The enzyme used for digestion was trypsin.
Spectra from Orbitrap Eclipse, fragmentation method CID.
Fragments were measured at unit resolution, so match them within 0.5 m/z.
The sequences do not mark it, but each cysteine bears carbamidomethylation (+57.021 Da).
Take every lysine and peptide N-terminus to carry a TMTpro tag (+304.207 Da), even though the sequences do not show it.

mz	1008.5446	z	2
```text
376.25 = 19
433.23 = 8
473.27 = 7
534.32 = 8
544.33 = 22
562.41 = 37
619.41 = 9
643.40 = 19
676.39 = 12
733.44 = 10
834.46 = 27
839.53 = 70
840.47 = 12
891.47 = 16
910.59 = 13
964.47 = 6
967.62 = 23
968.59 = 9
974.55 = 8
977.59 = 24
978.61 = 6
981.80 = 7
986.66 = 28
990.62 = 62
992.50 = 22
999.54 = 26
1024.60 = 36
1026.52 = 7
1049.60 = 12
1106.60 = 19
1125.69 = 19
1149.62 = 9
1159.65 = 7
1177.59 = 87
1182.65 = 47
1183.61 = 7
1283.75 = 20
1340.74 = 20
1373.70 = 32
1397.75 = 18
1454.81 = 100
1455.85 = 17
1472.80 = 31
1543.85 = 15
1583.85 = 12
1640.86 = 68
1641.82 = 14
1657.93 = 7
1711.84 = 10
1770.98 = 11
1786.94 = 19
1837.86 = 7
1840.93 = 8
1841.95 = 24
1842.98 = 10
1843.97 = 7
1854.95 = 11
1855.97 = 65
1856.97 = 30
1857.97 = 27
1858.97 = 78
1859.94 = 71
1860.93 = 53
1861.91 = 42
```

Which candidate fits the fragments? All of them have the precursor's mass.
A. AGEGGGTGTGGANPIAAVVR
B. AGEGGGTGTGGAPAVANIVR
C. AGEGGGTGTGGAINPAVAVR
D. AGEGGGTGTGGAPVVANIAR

Pick D, AGEGGGTGTGGAPVVANIAR. Per candidate, the matched b and y ions number 25 for A, 25 for B, 25 for C and 33 for D.

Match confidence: 0.99
Annotation: y4 = 473.27, y6 = 643.40, y8 = 839.53, y9 = 910.59, y10 = 967.62, y11 = 1024.60, y12 = 1125.69, y13 = 1182.65, y14 = 1283.75, y15 = 1340.74, y16 = 1397.75, y17 = 1454.81, y18 = 1583.85, y19 = 1640.86, b1 = 376.25, b2 = 433.23, b3 = 562.41, b4 = 619.41, b5 = 676.39, b6 = 733.44, b7 = 834.46, b8 = 891.47, b9 = 992.50, b10 = 1049.60, b11 = 1106.60, b12 = 1177.59, b14 = 1373.70, b15 = 1472.80, b16 = 1543.85, b17 = 1657.93, b18 = 1770.98, b19 = 1841.95, b9-H2O = 974.55, b12-H2O = 1159.65, a3 = 534.32, a9 = 964.47, a12 = 1149.62, y5 or b3-H2O = 544.33, precursor-H2O 2+ = 999.54, y8 isotope = 840.47, y10 isotope = 968.59, y13 isotope = 1183.61, y17 isotope = 1455.85, y19 isotope = 1641.82, b19 isotope = 1842.98